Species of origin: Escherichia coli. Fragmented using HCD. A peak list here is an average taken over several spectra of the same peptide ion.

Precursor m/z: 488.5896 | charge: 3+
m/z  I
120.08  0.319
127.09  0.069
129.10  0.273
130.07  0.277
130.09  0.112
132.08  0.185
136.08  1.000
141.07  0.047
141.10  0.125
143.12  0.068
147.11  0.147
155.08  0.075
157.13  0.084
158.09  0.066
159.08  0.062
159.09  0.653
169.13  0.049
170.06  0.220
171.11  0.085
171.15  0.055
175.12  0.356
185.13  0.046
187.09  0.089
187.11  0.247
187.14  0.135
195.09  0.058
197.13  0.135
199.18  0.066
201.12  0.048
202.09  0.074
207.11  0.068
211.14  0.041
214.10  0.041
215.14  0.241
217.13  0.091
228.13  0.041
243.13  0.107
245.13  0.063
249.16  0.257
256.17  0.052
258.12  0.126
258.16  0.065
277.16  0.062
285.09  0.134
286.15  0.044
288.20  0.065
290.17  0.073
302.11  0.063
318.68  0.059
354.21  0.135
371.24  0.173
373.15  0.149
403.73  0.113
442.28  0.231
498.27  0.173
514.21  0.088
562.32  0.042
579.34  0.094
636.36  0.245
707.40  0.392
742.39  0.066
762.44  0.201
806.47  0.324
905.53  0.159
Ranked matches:
- WDAWVVAGHAPVR (almost certain, 99%)
Mods: none | Formula: C69H98N20O16 | Calculated mass: 1462.7470 Da | Intensity explained: 35% | Protein match: RutC family protein YoaB (yoaB, P0AEB7)
Assigned peaks: y1-NH3 (158.09), immonium W (159.09), y1 (175.12), VAG internal (228.13), y5^2+ (290.17), b2 (302.11), y6^2+ (318.68), y7^2+ (354.21), y3 (371.24), b3 (373.15), y8^2+ (403.73), y4 (442.28), y5 (579.34), y6 (636.36), y7 (707.40), y8 (806.47), y9 (905.53)